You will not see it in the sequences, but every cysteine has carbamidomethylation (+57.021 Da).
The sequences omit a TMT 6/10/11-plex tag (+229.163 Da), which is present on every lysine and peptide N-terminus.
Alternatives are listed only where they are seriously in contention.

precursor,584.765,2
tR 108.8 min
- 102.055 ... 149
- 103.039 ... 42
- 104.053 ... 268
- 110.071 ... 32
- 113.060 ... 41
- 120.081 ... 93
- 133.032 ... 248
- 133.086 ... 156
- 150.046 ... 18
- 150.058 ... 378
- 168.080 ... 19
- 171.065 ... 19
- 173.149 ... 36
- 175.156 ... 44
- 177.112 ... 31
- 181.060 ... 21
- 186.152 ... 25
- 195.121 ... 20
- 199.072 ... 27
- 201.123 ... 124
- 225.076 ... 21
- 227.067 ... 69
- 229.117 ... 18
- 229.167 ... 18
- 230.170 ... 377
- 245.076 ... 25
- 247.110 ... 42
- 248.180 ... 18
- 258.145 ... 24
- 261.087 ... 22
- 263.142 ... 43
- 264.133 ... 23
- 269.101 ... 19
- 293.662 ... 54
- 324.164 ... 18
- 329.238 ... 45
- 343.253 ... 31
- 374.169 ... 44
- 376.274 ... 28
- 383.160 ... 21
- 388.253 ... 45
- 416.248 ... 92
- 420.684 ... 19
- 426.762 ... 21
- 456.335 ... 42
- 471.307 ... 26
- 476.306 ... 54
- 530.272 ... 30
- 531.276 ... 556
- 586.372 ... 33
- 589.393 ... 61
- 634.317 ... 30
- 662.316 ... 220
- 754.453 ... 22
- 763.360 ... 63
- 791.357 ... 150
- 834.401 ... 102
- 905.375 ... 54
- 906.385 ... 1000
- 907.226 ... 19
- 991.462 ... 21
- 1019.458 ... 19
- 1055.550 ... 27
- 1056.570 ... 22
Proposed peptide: WDMEDIM (confidence 0.98)
Calculated monoisotopic mass: 1167.5143 Da; Share of listed intensity explained: 66%; Backbone bonds with an ion: 6 of 6; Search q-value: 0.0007; Protein's organism: Equus caballus; Precursor neutral mass: 1167.515 Da
Peak identities:
102.055: imm(E)
104.053: imm(M)
150.058: y(1)
201.123: int DI-CO
227.067: int ED-H2O
229.117: int DI
230.170: whole tag
245.076: int ED
263.142: y(2)
388.253: a(1)
416.248: b(1)
531.276: b(2)
634.317: a(3)
662.316: b(3)
763.360: a(4)
791.357: b(4)
906.385: b(5)

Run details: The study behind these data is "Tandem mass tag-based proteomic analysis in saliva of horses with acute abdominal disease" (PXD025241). The sample originates from Equus caballus. The sample: material: saliva; mixed conditions: acute abdominal disease and healthy horses with pooled internal standard. Proteolysis was carried out with trypsin. Tandem mass spectra were obtained on Q Exactive Plus.